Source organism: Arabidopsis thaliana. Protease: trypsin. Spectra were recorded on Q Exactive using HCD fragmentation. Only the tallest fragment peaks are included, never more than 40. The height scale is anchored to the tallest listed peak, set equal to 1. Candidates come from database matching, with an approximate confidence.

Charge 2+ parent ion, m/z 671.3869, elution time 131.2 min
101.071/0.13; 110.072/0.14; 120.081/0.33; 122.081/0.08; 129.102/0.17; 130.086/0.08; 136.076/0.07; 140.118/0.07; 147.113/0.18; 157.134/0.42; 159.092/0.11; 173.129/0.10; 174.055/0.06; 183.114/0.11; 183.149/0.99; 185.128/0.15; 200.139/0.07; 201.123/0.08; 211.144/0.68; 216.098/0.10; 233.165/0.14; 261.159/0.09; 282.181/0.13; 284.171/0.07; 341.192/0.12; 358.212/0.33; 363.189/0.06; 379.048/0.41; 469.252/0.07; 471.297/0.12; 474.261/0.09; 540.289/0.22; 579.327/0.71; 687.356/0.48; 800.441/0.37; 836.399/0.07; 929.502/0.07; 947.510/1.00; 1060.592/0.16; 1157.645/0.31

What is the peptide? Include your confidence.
{"ALPIFLFAQGHK": 0.99}

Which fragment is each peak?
{"947.510": "y8", "183.149": "LP-CO internal", "579.327": "y10²⁺", "211.144": "LP internal", "687.356": "y6", "157.134": "a2", "800.441": "y7", "358.212": "PIF internal", "120.081": "Imm-F", "1157.645": "y10", "540.289": "y5", "147.113": "y1", "129.102": "y1-H2O", "1060.592": "y9", "185.128": "b2", "110.072": "Imm-H", "233.165": "IF-CO internal", "101.071": "Imm-Q", "282.181": "b3", "471.297": "LPIF internal", "341.192": "y3", "474.261": "y8²⁺", "261.159": "IF internal", "130.086": "y1-NH3", "469.252": "y4", "284.171": "y2"}

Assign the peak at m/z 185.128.
m/z 185.128 is assigned as b2, that is, the first 2 residues (AL), charge 1+.

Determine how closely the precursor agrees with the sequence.
From the calculated m/z, 671.3875, an error of -0.9 ppm follows.